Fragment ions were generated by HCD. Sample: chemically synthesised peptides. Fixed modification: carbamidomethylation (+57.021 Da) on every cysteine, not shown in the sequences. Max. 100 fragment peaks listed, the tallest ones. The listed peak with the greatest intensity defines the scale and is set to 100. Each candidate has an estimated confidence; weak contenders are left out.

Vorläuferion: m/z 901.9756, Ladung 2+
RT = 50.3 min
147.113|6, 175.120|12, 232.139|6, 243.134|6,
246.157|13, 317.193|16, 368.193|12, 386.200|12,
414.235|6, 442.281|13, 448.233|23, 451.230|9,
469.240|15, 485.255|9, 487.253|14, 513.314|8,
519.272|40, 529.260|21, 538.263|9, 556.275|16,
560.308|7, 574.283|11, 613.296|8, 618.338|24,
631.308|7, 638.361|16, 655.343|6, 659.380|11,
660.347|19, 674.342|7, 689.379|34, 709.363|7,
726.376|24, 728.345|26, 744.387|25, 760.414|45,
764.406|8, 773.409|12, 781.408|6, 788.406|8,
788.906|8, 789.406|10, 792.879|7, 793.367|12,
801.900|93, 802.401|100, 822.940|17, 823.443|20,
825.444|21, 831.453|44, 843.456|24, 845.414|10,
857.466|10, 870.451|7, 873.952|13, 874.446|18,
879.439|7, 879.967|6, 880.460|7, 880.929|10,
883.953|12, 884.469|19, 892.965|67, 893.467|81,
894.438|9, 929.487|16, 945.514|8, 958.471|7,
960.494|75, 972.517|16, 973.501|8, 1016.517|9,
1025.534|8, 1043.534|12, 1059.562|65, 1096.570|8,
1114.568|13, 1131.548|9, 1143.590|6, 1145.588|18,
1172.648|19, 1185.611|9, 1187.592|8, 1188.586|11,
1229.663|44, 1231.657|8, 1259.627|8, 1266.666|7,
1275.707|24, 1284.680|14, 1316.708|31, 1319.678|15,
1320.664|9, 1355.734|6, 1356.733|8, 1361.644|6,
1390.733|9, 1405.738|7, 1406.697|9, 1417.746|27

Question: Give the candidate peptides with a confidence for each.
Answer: ASVGATSGLVEAAAVAMAAR
ID confidence: 99%
Alternative assignments: -

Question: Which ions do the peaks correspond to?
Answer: 175.12 = y1+, 246.16 = y2+, 317.19 = y3+, 448.23 = y4+, 519.27 = y5+, 618.34 = y6+, 689.38 = y7+, 760.41 = y8+, 831.45 = y9+, 960.49 = y10+, 1059.56 = y11+, 1172.65 = y12+, 1229.66 = y13+, 1316.71 = y14+, 1417.75 = y15+, 773.41 = y17++, 822.94 = y18++, 386.20 = b5+, 487.25 = b6+, 574.28 = b7+, 631.31 = b8+, 744.39 = b9+, 843.46 = b10+, 1043.53 = b12+, 1114.57 = b13+, 1185.61 = b14+, 1284.68 = b15+, 1355.73 = b16+, 764.41 = y17-H2O++, 368.19 = b5-H2O+, 469.24 = b6-H2O+, 556.28 = b7-H2O+, 613.30 = b8-H2O+, 726.38 = b9-H2O+, 825.44 = b10-H2O+, 1025.53 = b12-H2O+, 1096.57 = b13-H2O+, 1266.67 = b15-H2O+, 892.97 = precursor-H2O++, 893.47 = precursor-NH3++, 823.44 = y18++ isotope, 1356.73 = b16+ isotope

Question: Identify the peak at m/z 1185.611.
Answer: The identity of the m/z 1185.611 peak is b14+: the first 14 residues (ASVGATSGLVEAAA), charge 1+.

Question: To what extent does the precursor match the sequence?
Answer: The calculated m/z comes out at 901.9751, for an error of +0.6 ppm.